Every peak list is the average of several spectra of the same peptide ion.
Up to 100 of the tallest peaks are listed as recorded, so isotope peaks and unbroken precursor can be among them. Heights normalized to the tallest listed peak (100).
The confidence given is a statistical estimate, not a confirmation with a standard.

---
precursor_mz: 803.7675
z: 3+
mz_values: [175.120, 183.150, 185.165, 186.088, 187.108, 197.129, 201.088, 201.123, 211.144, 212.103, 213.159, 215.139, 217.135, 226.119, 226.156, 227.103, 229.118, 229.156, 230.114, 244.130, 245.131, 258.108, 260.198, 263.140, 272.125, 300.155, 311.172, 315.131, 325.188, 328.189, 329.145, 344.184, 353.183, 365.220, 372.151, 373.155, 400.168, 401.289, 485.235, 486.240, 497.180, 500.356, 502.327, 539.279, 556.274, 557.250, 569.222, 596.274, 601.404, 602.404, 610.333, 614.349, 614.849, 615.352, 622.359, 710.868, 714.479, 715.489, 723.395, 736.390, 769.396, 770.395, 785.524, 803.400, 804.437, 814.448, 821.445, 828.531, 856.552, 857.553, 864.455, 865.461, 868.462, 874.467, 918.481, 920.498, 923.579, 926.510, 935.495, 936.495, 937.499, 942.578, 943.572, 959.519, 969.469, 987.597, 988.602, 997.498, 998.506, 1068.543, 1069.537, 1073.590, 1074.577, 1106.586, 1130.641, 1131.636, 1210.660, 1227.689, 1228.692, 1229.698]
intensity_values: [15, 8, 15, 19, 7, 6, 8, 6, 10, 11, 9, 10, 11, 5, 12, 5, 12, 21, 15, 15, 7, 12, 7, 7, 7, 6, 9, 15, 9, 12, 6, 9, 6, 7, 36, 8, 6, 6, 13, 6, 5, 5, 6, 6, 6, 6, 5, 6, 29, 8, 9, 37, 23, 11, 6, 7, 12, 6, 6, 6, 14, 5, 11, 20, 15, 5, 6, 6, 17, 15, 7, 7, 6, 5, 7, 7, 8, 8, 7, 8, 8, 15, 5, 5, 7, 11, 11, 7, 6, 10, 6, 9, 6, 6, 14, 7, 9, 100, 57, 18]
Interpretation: LVDMPN[Deamidated]VVEAIPGMNNITVILR
Confidence: firm
Other possibilities: none
Elemental formula: C106H181N27O32S2 | Intensity explained: 39% | Bond coverage: 12 of 21 | From protein: 5-oxoprolinase subunit B (pxpB, P0AAV4) | Position in protein: 37-58 | Species: Escherichia coli | Order taken from the database: L1-V2, M4-P5, N6-I11, G13-M14
Peak assignments: 175.12 = y_1+ +R, 401.29 = y_3+ +IL, 500.36 = y_4+ +V, 601.40 = y_5+ +T, 714.48 = y_6+ +I, 828.53 = y_7+ +N, 942.58 = y_8+ +N, 1130.64 = y_10+ +GM, 1227.69 = y_11+ +P, 614.35 = y_11++, 213.16 = b_2+ +LV, 328.19 = b_3+ +D, 556.27 = b_5+ +MP, 1210.66 = y_11-NH3+, 185.17 = a_2+, 300.16 = internal-VEA, 400.17 = internal-PGMN, 602.40 = y_5+ 13C, 614.85 = y_11++ 13C, 615.35 = y_11++ 13C2, 715.49 = y_6+ 13C, 943.57 = y_8+ 13C, 1131.64 = y_10+ 13C, 1228.69 = y_11+ 13C, 1229.70 = y_11+ 13C2

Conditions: Species sampled: Escherichia coli. Method used for fragmentation: HCD.